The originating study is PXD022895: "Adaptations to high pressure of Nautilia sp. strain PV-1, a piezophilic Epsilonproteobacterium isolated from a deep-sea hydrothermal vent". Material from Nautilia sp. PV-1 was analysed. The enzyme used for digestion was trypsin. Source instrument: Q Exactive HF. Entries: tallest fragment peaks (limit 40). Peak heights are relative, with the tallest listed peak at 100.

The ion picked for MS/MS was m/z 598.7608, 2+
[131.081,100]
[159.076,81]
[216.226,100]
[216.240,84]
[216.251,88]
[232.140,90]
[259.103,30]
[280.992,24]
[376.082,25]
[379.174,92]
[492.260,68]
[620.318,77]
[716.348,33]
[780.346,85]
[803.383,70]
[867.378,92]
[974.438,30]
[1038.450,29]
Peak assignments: 131.081 a2 | 159.076 b2 | 232.140 y2 | 259.103 GNS internal | 379.174 y3 | 492.260 y4 | 620.318 y5 | 716.348 y6-CH4SO | 780.346 y6 | 803.383 y7-CH4SO | 867.378 y7 | 974.438 y9-CH4SO | 1038.450 y9
First choice: SAGNSC[Carbamidomethyl]QIM[Oxidation]GR
How sure: firm
Modifications: carbamidomethylation on C6 and oxidation on M9
Monoisotopic mass: 1195.5074 Da
Precursor error: -0.3 ppm
Bonds covered: 7 of 10
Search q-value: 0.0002
Neutral mass: 1195.507 Da